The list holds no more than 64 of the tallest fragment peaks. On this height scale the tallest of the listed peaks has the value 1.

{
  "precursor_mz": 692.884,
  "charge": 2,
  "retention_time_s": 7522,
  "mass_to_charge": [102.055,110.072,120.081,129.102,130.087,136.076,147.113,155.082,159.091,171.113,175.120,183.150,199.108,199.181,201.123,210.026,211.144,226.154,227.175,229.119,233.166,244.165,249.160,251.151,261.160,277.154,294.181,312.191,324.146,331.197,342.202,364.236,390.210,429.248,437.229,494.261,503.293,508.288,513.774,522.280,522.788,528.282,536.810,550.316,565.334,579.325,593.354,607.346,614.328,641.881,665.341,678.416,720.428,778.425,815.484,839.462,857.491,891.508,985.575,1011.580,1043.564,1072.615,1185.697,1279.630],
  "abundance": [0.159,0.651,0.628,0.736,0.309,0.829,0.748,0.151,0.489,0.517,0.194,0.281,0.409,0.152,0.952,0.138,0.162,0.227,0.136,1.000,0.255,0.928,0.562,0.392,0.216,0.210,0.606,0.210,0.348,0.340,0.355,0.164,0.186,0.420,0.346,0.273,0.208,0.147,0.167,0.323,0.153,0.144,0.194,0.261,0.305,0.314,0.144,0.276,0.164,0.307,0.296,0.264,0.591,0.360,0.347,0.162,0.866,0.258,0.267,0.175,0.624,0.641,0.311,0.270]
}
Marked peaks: {"b2+": 229.119, "a2+": 201.123, "y2+": 244.165, "y7+": 857.491, "immonium Y": 136.076, "y1+": 147.113, "y1-H2O+": 129.102, "immonium H": 110.072, "y8+": 1043.564, "y6+": 720.428, "internal IY-CO": 249.160, "immonium W": 159.091, "y7++": 429.248, "internal HL": 251.151, "b6+": 778.425, "b3+": 342.202, "internal WH": 324.146, "internal IWH": 437.229, "y3+": 331.197, "y1-NH3+": 130.087, "b5+": 665.341, "y5+": 607.346, "y4+": 494.261, "internal LIWH": 550.316, "b7+": 891.508, "y2-H2O+": 226.154, "internal IY": 277.154, "y8-NH3++": 513.774, "internal HLI": 364.236, "internal LI-CO": 199.181, "b4+": 528.282, "internal LI": 227.175}
Putative IDs:
  DLIWHLIYSPK - 99%
PTMs: none
Elemental formula: C68H101N15O16
Bonds covered: 9 of 10
From protein: Transglutaminase-like domain-containing protein (DPMN_165243, A0A9D4EVQ6)
Residues the ladder does not order: D1-L2

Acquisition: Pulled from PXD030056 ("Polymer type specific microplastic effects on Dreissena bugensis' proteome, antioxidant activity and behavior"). The sample was obtained from Dreissena rostriformis bugensis. Sample conditions: material: digestive gland. Cleaved with trypsin. Instrument | Q Exactive HF-X.